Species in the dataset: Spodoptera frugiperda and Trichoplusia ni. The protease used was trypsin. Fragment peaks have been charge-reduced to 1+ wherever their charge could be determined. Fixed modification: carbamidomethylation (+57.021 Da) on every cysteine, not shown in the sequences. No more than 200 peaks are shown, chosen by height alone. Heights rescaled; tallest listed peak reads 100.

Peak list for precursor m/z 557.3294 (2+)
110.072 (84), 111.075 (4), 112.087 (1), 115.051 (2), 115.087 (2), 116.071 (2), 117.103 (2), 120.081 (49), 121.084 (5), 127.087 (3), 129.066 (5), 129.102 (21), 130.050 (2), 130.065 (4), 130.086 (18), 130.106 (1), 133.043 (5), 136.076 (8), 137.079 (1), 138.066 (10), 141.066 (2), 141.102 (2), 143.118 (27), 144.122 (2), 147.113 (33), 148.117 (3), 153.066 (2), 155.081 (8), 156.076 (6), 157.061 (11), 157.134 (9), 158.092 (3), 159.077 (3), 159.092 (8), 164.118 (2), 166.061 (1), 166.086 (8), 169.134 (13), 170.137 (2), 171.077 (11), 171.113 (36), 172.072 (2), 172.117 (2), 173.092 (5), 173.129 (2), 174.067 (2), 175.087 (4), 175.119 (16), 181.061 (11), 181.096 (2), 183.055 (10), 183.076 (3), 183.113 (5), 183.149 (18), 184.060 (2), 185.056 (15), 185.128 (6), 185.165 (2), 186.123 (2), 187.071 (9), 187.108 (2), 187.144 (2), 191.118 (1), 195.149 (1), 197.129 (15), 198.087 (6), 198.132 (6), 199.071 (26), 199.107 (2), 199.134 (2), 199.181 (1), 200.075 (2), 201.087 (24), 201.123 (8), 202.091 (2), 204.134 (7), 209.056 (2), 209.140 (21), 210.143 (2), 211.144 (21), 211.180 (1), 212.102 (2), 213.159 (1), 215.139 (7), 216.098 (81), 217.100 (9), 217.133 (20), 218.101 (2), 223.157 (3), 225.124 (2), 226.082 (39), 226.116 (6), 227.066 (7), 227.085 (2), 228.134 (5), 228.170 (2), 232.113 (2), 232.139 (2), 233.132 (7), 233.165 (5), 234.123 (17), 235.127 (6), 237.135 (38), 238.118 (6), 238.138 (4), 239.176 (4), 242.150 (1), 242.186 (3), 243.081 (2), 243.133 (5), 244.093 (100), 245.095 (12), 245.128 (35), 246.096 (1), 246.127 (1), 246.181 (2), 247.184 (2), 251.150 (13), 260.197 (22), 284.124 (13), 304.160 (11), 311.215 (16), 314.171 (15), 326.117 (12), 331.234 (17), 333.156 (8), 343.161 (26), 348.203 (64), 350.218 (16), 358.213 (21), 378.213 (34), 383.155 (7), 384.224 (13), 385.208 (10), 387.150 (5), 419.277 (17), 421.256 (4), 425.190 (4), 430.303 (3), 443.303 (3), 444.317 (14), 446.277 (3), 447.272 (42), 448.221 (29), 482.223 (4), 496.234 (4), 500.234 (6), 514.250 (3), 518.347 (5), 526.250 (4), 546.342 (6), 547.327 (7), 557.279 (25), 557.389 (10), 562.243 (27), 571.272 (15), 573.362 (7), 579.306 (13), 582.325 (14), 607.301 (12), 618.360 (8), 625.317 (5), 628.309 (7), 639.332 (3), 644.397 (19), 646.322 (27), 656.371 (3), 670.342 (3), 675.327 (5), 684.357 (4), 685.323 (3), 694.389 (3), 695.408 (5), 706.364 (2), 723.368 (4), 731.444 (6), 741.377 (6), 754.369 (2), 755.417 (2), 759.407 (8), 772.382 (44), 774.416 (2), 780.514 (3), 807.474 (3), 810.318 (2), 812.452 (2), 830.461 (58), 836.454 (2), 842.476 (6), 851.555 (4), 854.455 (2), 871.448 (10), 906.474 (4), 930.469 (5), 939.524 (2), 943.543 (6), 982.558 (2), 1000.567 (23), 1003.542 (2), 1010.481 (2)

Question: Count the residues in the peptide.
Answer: 11 residues in total.

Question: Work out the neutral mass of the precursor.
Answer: Result 1112.644 Da; calc: (m/z − 1.00728) × 2.

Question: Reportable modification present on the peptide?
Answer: None.

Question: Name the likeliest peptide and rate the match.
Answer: LGLGEAELAIK
Confidence: very strong, 99%

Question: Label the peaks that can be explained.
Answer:
y1 +K 147.113
y2 +I 260.197
y3 +A 331.234
y4 +L 444.317
y5 +E 573.362
y6 +A 644.397
y8 +GE 830.461
y9 +L 943.543
y10 +G 1000.567
b2 +LG 171.113
b7 670.342
b9 +LA 854.455
y1-H2O 129.102
y1-NH3 130.086
y2-H2O 242.186
y8-H2O 812.452
y10-H2O 982.558
b9-H2O 836.454
a2 143.118
a2+i 144.122
y1+i 148.117
b2+i 172.117

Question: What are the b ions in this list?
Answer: b2, b7 and b9.